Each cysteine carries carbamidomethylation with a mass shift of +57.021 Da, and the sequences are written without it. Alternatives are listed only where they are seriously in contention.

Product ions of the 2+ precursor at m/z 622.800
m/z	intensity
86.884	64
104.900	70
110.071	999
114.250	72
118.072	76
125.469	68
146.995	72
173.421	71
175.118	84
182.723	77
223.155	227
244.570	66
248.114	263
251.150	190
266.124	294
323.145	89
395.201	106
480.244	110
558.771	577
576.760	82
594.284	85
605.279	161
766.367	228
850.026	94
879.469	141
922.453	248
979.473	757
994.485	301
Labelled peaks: 110.071 (H immonium), 979.473 (y9), 558.771 (y10 2+), 266.124 (b3), 248.114 (b3-H2O), 922.453 (y8), 766.367 (y6), 395.201 (y3), 323.145 (b4), 594.284 (y11 2+), 175.118 (y1)
Sequences that fit: {"GAHGGVSHFYGR": 0.99}
Modifications: none | Bonds covered: 7 of 11 | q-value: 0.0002 | Measured neutral mass: 1243.585 Da

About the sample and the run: Species listed for the study: Leishmania tarentolae and Trypanosoma cruzi cruzi. Protease: trypsin. The mass spectrometer used for acquisition was Q Exactive.